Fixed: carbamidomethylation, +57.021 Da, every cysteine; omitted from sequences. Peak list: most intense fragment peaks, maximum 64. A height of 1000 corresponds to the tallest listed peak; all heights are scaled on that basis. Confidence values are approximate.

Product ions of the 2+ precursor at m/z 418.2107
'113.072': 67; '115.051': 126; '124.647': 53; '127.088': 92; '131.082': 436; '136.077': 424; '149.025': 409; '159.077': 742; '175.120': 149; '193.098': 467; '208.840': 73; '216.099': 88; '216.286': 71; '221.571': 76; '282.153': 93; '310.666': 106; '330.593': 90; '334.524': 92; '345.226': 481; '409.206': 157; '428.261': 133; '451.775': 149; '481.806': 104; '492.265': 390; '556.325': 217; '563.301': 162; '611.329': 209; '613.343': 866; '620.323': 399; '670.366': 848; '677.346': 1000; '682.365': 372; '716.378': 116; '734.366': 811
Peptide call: TGGGAM(ox)GLR, 0.99
Elemental formula: C32H58N12O12S
Monoisotopic mass: 834.4018 Da
Bonds covered: 7 of 8
From protein: E3 ubiquitin-protein ligase ZNRF1 (ZNRF1, Q8ND25)
Residues: 39-47
Protein's organism: Homo sapiens
Order taken from the database: G7-L8
Fragment ions: 115.051 (GG internal) | 131.082 (a2+) | 159.077 (b2+) | 175.120 (y1+) | 216.099 (b3+) | 282.153 (y5++) | 310.666 (y6++) | 345.226 (y3+) | 409.206 (prec-H2O++) | 428.261 (y4-CH4SO+) | 492.265 (y4+) | 556.325 (y6-CH4SO+) | 563.301 (y5+) | 613.343 (y7-CH4SO+) | 620.323 (y6+) | 670.366 (y8-CH4SO+) | 677.346 (y7+) | 734.366 (y8+)

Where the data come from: Organism(s): Homo sapiens. Protease: trypsin. Peptides were fragmented with HCD.